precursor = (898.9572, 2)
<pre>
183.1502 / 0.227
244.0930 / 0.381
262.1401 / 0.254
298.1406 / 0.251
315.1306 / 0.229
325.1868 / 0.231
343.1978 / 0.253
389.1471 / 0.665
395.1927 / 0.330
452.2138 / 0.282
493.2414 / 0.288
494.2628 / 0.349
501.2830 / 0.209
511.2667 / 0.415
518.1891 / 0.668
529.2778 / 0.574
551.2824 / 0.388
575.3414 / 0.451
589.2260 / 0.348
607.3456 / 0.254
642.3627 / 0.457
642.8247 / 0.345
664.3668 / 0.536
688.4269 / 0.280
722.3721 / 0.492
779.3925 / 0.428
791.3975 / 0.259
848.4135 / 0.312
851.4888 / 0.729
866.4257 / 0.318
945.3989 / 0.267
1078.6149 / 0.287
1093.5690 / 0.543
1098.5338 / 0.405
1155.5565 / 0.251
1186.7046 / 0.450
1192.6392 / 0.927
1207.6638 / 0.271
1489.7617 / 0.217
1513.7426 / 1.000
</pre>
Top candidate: AGITWIGPPAEVIDSVGD
P(correct): 90%
Mods: none; Chemical formula: C81H125N19O27; Backbone bonds with an ion: 6 of 17; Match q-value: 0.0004; Precursor neutral mass: 1795.900 Da; Termini: one end was not made by the enzyme; Order taken from the database: A1-T4, P8-E11, I13-D18
Interpreted peaks:
* 298.14 = PAE internal
* 325.19 = b4-H2O
* 343.20 = b4
* 395.19 = PPAE internal
* 494.26 = PPAEV internal
* 501.28 = a5
* 511.27 = b5-H2O
* 529.28 = b5
* 607.35 = PPAEVI internal
* 642.36 = b6
* 1093.57 = b11
* 1098.53 = y11
* 1155.56 = y12
* 1192.64 = b12
* 1489.76 = b15-H2O

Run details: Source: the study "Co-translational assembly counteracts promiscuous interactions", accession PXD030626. Sample origin: Saccharomyces cerevisiae. The sample: material: affinity pull-down eluate. Enzyme: trypsin. Acquisition was done on Orbitrap Fusion Lumos. Fragments with a clear isotope pattern were recalculated as singly charged ions.